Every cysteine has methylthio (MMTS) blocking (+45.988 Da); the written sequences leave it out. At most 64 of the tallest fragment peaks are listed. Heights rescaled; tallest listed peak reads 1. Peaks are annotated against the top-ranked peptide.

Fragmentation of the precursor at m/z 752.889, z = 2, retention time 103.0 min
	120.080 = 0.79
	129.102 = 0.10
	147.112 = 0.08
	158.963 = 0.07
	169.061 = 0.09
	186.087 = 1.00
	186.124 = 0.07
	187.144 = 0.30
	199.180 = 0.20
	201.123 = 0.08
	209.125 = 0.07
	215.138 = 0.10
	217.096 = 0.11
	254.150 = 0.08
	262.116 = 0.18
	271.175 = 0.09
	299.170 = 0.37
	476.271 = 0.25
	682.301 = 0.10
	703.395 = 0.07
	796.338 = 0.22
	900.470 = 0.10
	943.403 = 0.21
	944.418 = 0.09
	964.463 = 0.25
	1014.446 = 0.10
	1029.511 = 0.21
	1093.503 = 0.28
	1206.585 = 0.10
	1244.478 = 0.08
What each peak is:
y1 +K 147.112
y4 +TLD 476.271
y6 +VQ 703.395
y8 +NM[Oxidation] 964.463
y9 +E 1093.503
y10 +L 1206.585
b2 +AN 186.087
b3 +I 299.170
b9 1029.511
y1-18 129.102
y8-64 900.470
b2-17 169.061
a3 271.175
internal TL-28 187.144
internal TL 215.138
Proposed peptides:
1. ANILENM[Oxidation]VQTLDK (prob. 0.99)
Mods: oxidation on M7; Chemical formula: C63H109N17O23S; Monoisotopic mass: 1503.7603 Da; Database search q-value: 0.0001; Species: Saccharomyces cerevisiae; Precursor neutral mass: 1503.763 Da; Residues whose order the peaks leave open: A1-N2, N6-M7, V8-Q9, T10-D12

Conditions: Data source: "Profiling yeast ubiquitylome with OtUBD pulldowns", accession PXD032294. The sample was obtained from Saccharomyces cerevisiae. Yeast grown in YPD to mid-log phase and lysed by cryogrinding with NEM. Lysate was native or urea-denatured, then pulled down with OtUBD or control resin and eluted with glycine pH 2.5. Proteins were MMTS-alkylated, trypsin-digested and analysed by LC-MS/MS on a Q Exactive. Sample details: material: whole cell lysate, affinity pulldown eluate; medium: YPD; time: mid-exponential phase. Digest: trypsin. Measured on Q Exactive.